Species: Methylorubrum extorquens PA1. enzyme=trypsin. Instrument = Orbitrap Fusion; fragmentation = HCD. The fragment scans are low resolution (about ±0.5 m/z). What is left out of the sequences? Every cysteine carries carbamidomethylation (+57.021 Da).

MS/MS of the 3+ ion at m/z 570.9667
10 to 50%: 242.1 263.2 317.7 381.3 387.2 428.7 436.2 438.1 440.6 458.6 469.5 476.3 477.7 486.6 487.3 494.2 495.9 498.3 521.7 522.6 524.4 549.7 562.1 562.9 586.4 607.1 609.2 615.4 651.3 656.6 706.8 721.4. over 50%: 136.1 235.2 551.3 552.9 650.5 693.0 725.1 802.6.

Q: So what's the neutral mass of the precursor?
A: 1709.878 Da. Working: subtract the proton mass 1.00728 from the m/z, then multiply by 3.

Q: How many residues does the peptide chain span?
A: A total of 17 residues.

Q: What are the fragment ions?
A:
* 136.1 = immonium Y
* 235.2 = a2
* 263.2 = b2
* 381.3 = y3
* 476.3 = b4
* 494.2 = y4
* 495.9 = b10++
* 551.3 = y5
* 609.2 = b13++ or y13-H2O++
* 650.5 = y6
* 651.3 = y6 isotope
* 721.4 = y7
* 725.1 = y15++
* 802.6 = b8

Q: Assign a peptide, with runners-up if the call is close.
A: YVGRPASASTAVGLM(+15.99)SK
Match probability: 0.99

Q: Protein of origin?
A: 2-oxoglutarate dehydrogenase E1 component (sucA, Q8KTE5), residues 965 to 981; it is shared, with other genes numbering 2.

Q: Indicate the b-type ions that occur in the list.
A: b2, b4, b8 and b10.

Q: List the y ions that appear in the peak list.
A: y3, y4, y5, y6, y7 and y15.

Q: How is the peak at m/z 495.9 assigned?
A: The annotation at m/z 495.9 is b10++, which stands for the first 10 residues (YVGRPASAST), charge 2+.